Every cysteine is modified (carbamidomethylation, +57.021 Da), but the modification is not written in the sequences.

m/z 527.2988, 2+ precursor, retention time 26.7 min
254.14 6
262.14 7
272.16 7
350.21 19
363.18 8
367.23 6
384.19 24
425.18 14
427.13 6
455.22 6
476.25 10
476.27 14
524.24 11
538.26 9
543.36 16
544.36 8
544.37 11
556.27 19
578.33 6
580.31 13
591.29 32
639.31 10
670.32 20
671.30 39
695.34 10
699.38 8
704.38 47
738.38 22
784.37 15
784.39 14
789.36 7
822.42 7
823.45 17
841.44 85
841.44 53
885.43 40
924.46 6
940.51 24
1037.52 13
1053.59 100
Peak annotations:
p 1053.59
y(7) 841.44
y(6) 704.38
y(5) 591.29
y(8) 940.51
b(3) 350.21
y(4) 476.27
y(3) 363.18
y(2) 262.14
b(5) 578.33
Plausible peptides: {"IVHIDLTDK": 0.99}
Modifications: none
Explained intensity: 39%
Cleavages seen: 7 of 8
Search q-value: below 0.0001
Specificity: one end was not made by the enzyme
Order not fixed by the main ion series: D8-K9

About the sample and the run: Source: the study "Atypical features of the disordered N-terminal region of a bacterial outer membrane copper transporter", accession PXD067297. This one is from Caulobacter vibrioides NA1000. The sample: strain: NA1000; medium: PYE. Protein digestion was performed with trypsin. The mass spectrometer was timsTOF Pro.